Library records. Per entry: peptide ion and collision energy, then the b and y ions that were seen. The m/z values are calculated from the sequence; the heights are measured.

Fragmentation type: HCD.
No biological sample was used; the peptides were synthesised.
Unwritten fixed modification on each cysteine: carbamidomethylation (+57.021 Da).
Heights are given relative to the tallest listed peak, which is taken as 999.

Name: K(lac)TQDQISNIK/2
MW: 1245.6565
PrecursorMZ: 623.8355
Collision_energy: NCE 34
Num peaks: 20
147.113 450 y1
260.197 197 y2
302.171 470 b2
337.161 11 b5 2+
374.240 219 y3
393.703 14 b6 2+
430.230 125 b3
437.219 16 b7 2+
461.272 900 y4
523.777 16 y9 2+
545.257 136 b4
574.356 330 y5
673.315 174 b5
702.414 304 y6
786.399 68 b6
817.441 671 y7
873.431 16 b7
945.500 999 y8
987.474 38 b8
1046.548 919 y9

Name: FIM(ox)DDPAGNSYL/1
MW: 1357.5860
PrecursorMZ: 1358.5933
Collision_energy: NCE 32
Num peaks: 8
261.160 350 b2
408.195 330 b3
523.222 240 b4
638.249 559 b5
721.352 999 y7
735.302 90 b6
806.339 260 b7
863.360 210 b8

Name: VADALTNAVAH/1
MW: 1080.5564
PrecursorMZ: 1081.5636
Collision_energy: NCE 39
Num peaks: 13
156.077 999 y1
171.113 220 b2
227.114 659 y2
286.140 879 b3
326.182 150 y3
357.177 440 b4
397.219 70 y4
470.261 90 b5
511.262 50 y5
571.309 50 b6
612.310 50 y6
685.352 50 b7
756.389 110 b8

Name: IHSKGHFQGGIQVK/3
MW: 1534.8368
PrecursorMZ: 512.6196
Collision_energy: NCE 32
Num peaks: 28
147.113 266 y1
246.181 173 y2
251.150 653 b2
330.682 27 b6 2+
338.182 53 b3
374.240 80 y3
404.217 53 b7 2+
438.751 40 y8 2+
468.246 40 b8 2+
496.757 13 b9 2+
507.280 120 y9 2+
525.267 213 b10 2+
535.791 120 y10 2+
544.345 27 y5
581.809 147 b11 2+
599.838 107 y11 2+
601.367 400 y6
643.354 999 y12 2+
645.839 147 b12 2+
660.358 67 b6
695.373 27 b13 2+
711.884 213 y13 2+
729.425 160 y7
807.426 13 b7
876.494 186 y8
1013.553 27 y9
1049.528 13 b10
1070.574 67 y10

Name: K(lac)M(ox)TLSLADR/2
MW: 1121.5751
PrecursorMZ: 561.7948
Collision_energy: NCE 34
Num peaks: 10
175.119 412 y1
290.146 42 y2
348.159 233 b2
361.183 114 y3
449.206 91 b3
474.267 100 y4
561.299 388 y5
674.383 275 y6
775.431 999 y7
922.466 155 y8

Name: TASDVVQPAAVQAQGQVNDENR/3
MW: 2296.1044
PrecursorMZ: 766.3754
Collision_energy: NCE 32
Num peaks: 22
173.092 314 b2
175.119 166 y1
289.162 148 y2
375.151 204 b4
418.204 240 y3
474.219 333 b5
533.231 148 y4
573.288 222 b6
647.274 518 y5
701.346 222 b7
746.343 481 y6
798.890 222 y15 2+
869.436 92 b9
874.401 166 y7
931.423 999 y8
940.473 130 b10
1039.542 55 b11
1059.481 426 y9
1130.518 518 y10
1258.577 278 y11
1357.646 111 y12
1596.772 92 y15

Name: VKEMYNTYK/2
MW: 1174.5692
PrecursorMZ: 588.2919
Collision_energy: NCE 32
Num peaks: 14
147.113 120 y1
228.171 210 b2
310.176 120 y2
357.213 130 b3
411.224 110 y3
488.254 20 b4
525.267 130 y4
538.758 579 y8 2+
688.330 200 y5
765.360 10 b6
819.371 340 y6
866.408 20 b7
948.413 999 y7
1076.508 80 y8

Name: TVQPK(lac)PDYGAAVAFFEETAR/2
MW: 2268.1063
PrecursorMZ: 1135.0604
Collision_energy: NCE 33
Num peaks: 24
175.119 76 y1
201.123 144 b2
246.156 24 y2
329.182 111 b3
347.204 51 y3
426.235 136 b4
476.246 78 y4
605.289 42 y5
626.351 24 b5
752.357 86 y6
822.389 23 y15 2+
899.426 92 y7
922.447 28 y16 2+
970.463 217 y8
970.973 41 y17 2+
1069.531 119 y9
1140.568 149 y10
1211.605 90 y11
1268.627 288 y12
1431.690 250 y13
1546.717 56 y14
1643.770 999 y15
1843.886 30 y16
1940.939 153 y17

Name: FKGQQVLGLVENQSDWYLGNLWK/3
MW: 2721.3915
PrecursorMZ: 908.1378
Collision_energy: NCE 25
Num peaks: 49
147.113 183 y1
276.171 117 b2
333.192 416 y2
429.745 67 b8 2+
446.276 166 y3
461.251 67 b4
486.287 150 b9 2+
535.821 133 b10 2+
540.287 33 y8 2+
560.319 183 y4
589.309 117 b5
600.343 100 b11 2+
617.341 999 y5
641.317 83 y10 2+
657.364 183 b12 2+
688.378 316 b6
705.346 83 y11 2+
721.394 466 b13 2+
730.425 749 y6
762.367 150 y12 2+
764.910 133 b14 2+
801.462 500 b7
822.423 366 b15 2+
826.889 117 y13 2+
858.483 183 b8
876.423 117 y14 2+
893.488 932 y7
915.463 166 b16 2+
932.965 33 y15 2+
961.476 150 y16 2+
971.567 616 b9
996.994 200 b17 2+
1018.018 100 y17 2+
1053.536 100 b18 2+
1067.552 33 y18 2+
1070.636 500 b10
1079.567 566 y8
1139.069 50 b20 2+
1194.594 500 y9
1195.611 366 y20 2+
1199.678 316 b11
1281.626 882 y10
1288.650 33 b22 2+
1313.721 83 b12
1409.685 166 y11
1441.780 33 b13
1523.728 233 y12
1643.839 50 b15
1652.770 183 y13

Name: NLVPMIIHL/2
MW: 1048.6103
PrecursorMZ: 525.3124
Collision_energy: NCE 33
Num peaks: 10
132.102 140 y1
228.134 929 b2
269.161 959 y2
327.203 599 b3
362.215 150 y6 2+
382.245 260 y3
495.329 100 y4
626.369 90 y5
723.422 999 y6
822.491 210 y7

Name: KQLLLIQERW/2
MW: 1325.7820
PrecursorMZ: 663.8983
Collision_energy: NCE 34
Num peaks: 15
205.097 172 y1
257.161 204 b2
361.198 193 y2
370.245 268 b3
483.329 150 b4
490.241 86 y3
561.853 21 b9 2+
596.413 86 b5
618.299 322 y4
709.497 32 b6
731.383 569 y5
844.468 719 y6
957.552 709 y7
1070.636 999 y8
1198.694 408 y9

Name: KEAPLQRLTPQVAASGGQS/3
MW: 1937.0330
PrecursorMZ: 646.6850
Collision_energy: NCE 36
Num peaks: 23
106.050 280 y1
234.108 120 y2
258.145 100 b2
329.182 200 b3
348.151 30 y4
412.243 30 b7 2+
426.235 30 b4
435.183 40 y5
506.221 30 y6
519.309 200 b9 2+
539.319 30 b5
567.835 30 b10 2+
631.864 999 b11 2+
681.399 739 b12 2+
716.917 549 b13 2+
752.436 310 b14 2+
795.952 140 b15 2+
823.478 40 b7
824.462 80 b16 2+
852.973 90 b17 2+
936.562 30 b8
1037.610 90 b9
1262.722 40 b11